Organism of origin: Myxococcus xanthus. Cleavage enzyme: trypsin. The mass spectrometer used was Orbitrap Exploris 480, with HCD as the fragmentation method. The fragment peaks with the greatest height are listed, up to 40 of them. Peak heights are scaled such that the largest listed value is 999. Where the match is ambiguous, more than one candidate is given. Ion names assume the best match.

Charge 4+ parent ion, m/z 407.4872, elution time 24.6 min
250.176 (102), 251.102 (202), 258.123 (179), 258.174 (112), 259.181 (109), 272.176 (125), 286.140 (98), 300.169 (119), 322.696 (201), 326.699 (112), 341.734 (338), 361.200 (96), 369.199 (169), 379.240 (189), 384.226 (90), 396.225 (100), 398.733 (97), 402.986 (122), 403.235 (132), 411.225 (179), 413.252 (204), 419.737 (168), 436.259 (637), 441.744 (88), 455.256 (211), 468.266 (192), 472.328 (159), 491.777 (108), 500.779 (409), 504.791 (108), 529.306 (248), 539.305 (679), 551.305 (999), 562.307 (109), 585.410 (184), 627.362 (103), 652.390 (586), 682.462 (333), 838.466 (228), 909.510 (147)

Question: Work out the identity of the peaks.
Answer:
* 258.17 = y4++
* 322.70 = y5++ +E
* 379.24 = y6++ +I
* 436.26 = y7++ +N
* 500.78 = y8++ +E
* 551.31 = y9++ +T
* 300.17 = b3 +GKN
* 413.25 = b4 +L
* 627.36 = y5-NH3
* 491.78 = y8-H2O++
* 396.23 = b4-NH3
* 272.18 = a3
* 402.99 = prec-H2O++++
* 403.24 = prec-NH3++++

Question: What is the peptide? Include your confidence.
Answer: GKNLLTENIEALRR (0.99)
Likely interfering peptide: VDVAWLAVHGR/3 at m/z 408.23, with y3 369.20, y4 468.27, y5 539.31, y6 652.39, y7 838.47, y8 909.51